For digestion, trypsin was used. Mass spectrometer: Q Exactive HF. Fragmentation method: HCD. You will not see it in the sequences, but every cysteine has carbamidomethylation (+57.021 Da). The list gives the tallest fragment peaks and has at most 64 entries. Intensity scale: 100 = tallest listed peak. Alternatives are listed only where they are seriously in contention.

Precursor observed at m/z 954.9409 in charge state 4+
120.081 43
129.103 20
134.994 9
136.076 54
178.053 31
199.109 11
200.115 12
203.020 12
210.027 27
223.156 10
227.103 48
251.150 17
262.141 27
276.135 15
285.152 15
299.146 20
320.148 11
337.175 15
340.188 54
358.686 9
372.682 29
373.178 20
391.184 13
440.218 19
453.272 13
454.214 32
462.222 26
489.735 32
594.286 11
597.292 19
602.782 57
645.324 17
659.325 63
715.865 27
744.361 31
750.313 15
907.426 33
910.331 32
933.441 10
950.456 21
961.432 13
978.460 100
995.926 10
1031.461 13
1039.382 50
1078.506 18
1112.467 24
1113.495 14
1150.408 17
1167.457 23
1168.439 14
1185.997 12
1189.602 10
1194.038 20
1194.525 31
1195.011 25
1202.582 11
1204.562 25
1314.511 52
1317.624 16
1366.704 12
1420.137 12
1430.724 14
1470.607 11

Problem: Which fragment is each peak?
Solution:
mz,ion
262.141,y2 +DK
391.184,y3 +E
462.222,y4 +A
750.313,y6 +CQ
910.331,y7 +C
1039.382,y8 +E
1167.457,y9 +Q
1314.511,y10 +F
1470.607,y12 +GV
1112.467,y18(2+)
1420.137,y23(2+)
200.115,b1 +(carb)-R
337.175,b2 +H
597.292,b4 +PY
299.146,b4(2+)
744.361,b5 +F
372.682,b5(2+)
907.426,b6 +Y
454.214,b6(2+)
978.460,b7 +A
489.735,b7(2+)
1204.562,b9 +PE
602.782,b9(2+)
1317.624,b10 +L
659.325,b10(2+)
1430.724,b11 +L
715.865,b11(2+)
1202.582,b19(2+)
129.103,y1-H2O
373.178,y3-H2O
1150.408,y9-NH3
320.148,b2-NH3
961.432,b7-NH3
199.109,internal PE-CO
227.103,internal PE
276.135,internal FQ
340.188,internal PEL
440.218,internal LYY
453.272,internal PELL
120.081,F immonium
136.076,Y immonium

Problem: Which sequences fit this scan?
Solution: (carb)-RHPYFYAPELLYYANKYNGVFQECCQAEDK
Est. probability: 85%
Alternative assignments: none in contention

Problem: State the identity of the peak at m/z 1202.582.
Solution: The annotation at m/z 1202.582 is b19(2+), which stands for the first 19 residues (RHPYFYAPELLYYANKYNG), charge 2+.

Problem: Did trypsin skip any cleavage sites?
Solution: 2 left uncut: after R1 and K16.

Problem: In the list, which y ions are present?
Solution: y2, y3, y4, y6, y7, y8, y9, y10, y12, y18 and y23.

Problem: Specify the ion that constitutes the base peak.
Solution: The peak at m/z 978.460 belongs to b7, i.e. the first 7 residues (RHPYFYA), charge 1+.